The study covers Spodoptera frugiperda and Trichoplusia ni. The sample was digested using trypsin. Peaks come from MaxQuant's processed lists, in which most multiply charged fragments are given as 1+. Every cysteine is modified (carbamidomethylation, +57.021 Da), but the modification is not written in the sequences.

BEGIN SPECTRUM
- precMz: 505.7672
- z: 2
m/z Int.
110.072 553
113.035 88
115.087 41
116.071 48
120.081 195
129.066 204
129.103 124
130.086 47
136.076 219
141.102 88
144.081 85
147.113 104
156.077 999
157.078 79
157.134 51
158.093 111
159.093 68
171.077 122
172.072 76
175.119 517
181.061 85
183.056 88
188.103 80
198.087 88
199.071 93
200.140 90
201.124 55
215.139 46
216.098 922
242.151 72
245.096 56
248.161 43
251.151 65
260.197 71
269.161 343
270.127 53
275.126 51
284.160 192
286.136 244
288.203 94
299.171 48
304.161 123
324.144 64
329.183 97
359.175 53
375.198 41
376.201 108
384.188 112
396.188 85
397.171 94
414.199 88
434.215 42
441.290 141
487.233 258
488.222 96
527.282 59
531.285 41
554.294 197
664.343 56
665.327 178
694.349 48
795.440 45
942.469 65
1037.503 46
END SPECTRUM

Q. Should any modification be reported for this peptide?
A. No, none to report.

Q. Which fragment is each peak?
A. 110.072 [immonium H]; 156.077 [y1]; 157.078 [y1+i]; 188.103 [a2]; 198.087 [b2-18]; 199.071 [b2-17]; 216.098 [b2]; 242.151 [internal-IQ]; 251.151 [y2-18]; 269.161 [y2]; 299.171 [internal-IQG]; 329.183 [b3]; 384.188 [y3]; 414.199 [internal-QGLD]; 554.294 [y5]; 664.343 [y6-18]; 665.327 [y6-17]; 795.440 [y7]

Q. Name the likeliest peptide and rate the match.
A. TNIQGLDIH
Conf.: 99%
Also possible: none found

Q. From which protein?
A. Epoxide hydrolase (LOC118279248, A0A9R0EZ06, Spodoptera frugiperda), residues 120 to 128 (other genes whose proteins hold it: 11).

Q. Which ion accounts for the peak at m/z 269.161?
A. That's y2 at m/z 269.161, in other words the last 2 residues (IH), charge 1+.

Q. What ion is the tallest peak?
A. That's y1 at m/z 156.077, in other words the last residue (H), charge 1+.

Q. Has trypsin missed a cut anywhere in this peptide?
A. No missed cleavages.